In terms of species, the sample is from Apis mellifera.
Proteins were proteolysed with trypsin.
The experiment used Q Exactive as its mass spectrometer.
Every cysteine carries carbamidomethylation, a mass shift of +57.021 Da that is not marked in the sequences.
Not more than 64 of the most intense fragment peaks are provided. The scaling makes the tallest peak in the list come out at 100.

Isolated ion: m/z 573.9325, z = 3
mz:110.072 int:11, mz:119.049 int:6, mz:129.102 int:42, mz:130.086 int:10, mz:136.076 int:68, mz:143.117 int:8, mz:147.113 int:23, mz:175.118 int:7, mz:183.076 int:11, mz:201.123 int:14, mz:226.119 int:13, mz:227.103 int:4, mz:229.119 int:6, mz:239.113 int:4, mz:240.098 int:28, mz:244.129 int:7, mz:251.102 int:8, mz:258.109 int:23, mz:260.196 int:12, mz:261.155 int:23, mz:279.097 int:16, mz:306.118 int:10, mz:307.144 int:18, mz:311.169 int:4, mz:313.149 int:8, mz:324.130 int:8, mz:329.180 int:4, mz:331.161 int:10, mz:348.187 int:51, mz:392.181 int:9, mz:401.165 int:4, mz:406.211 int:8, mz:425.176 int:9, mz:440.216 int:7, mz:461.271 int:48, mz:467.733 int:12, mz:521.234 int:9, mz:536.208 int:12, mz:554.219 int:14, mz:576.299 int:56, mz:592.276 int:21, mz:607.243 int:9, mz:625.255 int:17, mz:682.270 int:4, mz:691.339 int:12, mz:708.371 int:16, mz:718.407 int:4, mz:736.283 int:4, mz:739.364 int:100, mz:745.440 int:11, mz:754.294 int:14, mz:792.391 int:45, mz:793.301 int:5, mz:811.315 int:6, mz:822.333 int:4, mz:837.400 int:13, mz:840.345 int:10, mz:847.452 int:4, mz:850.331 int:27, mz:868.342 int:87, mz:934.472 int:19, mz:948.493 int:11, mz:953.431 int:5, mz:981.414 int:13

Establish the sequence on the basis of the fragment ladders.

Precursor (3+) at m/z 573.9325: neutral mass 1718.776 Da.

The y ions, taken from the C-terminus, build up from water plus a proton (19.018):
y1 147.113: +128.095 = K
y2 261.155: +114.042 = N
y3 348.187: +87.032 = S
y4 461.271: +113.084 = L/I
y5 576.299: +115.028 = D
y6 739.364: +163.065 = Y
From: last y ion; to: whole peptide (MH+); difference: 980.42 = unidentified residues

Starting from a proton (1.007), the b series reads from the N-terminus:
b ion 324.130: +323.123 = a gap consistent with H + W
b ion 425.176: +101.046 = T
b ion 554.219: +129.043 = E
b ion 625.255: +71.036 = A
b ion 754.294: +129.039 = E
b ion 811.315: +57.021 = G
b ion 868.342: +57.027 = G
b ion 981.414: +113.072 = L/I

The steps fix {323.123}TEAEGGLYDLSNK, where a mass stands for residues that they leave open. I and L are not distinguished.

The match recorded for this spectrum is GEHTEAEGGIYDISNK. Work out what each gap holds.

GEH weighs 323.123, for the gap of 323.123.
Total: 1718.775 Da calculated, 1718.776 Da from the precursor.

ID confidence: confident
What each peak is: {"y1 +K": 147.11, "y2 +N": 261.16, "y3 +S": 348.19, "y4 +I": 461.27, "y5 +D": 576.30, "y6 +Y": 739.36, "b3 +GEH": 324.13, "b4 +T": 425.18, "b5 +E": 554.22, "b6 +A": 625.26, "b7 +E": 754.29, "b8 +G": 811.32, "b9 +G": 868.34, "b10 +I": 981.41, "y1-H2O": 129.10, "y1-NH3": 130.09, "y2-NH3": 244.13, "y3-NH3": 331.16, "b3-H2O": 306.12, "b5-H2O": 536.21, "b6-H2O": 607.24, "b7-H2O": 736.28, "b8-H2O": 793.30, "b9-H2O": 850.33, "a9": 840.35, "a10": 953.43, "int(IS)": 201.12, "int(DI)": 229.12, "int(HT)": 239.11, "int(AEG-H2O)": 240.10, "int(YD-CO)": 251.10, "int(AEG)": 258.11, "int(YD)": 279.10, "int(IYD)": 392.18, "imm H": 110.07, "imm Y": 136.08}